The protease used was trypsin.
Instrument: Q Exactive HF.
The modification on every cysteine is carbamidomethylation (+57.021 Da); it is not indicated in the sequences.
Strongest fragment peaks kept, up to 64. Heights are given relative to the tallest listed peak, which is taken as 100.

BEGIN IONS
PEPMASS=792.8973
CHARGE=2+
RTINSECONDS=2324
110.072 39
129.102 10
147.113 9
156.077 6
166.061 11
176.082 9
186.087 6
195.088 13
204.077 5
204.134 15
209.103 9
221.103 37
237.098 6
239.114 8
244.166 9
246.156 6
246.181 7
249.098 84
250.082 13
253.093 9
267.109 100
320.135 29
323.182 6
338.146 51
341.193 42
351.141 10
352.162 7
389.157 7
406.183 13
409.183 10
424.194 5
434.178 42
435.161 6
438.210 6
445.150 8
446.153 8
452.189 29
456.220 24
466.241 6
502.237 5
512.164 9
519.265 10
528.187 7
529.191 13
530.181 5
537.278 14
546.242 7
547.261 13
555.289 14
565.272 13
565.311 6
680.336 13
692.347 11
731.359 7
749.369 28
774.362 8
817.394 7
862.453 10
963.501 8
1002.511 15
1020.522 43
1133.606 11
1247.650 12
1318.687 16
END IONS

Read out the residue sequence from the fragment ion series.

For precursor m/z 792.8973 and charge 2+: neutral mass 1583.780 Da.

y-ion ladder, read starting at the C-terminus, from H2O plus a proton (19.018):
y1 147.113: +128.095 = K
y2 204.134: +57.021 = G
y3 341.193: +137.059 = H
y4 456.220: +115.027 = D
y5 555.289: +99.069 = V
y6 692.347: +137.058 = H
y7 749.369: +57.022 = G
y8 862.453: +113.084 = L/I
y9 963.501: +101.048 = T
y10 1020.522: +57.021 = G
y11 1133.606: +113.084 = L/I
y12 1247.650: +114.044 = N
y13 1318.687: +71.037 = A
Difference between MH+ and the last y ion: 266.10 = possibly E + H

b ions, from the N-terminus, starting at a proton (1.007):
b2 267.109: +266.102 = possibly E + H
b3 338.146: +71.037 = A
b4 452.189: +114.043 = N
b5 565.272: +113.083 = L/I

These steps get as far as [266.102]ANLGTLGHVDHGK, leaving the gaps open. Mass does not tell L from I, so L stands for either.

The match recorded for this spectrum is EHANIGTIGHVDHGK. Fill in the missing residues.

Gap 266.102 -> EH (266.102)
Calculated mass 1583.780 Da; observed 1583.780 Da.

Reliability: 99%
Fragment matches:
y1	147.11
y2	204.13
y3	341.19
y4	456.22
y5	555.29
y6	692.35
y7	749.37
y8	862.45
y9	963.50
y10	1020.52
y11	1133.61
y12	1247.65
y13	1318.69
b2	267.11
b3	338.15
b4	452.19
b5	565.27
y1-18	129.10
y3-18	323.18
y4-18	438.21
y5-18	537.28
y7-18	731.36
y10-18	1002.51
b2-18	249.10
b3-18	320.14
b4-18	434.18
b4-17	435.16
b5-18	547.26
a2	239.11
a4	424.19
int AN	186.09
int GH	195.09
int HA	209.10
int DH	253.09
int HVD	352.16
int GHVD	409.18
immonium H	110.07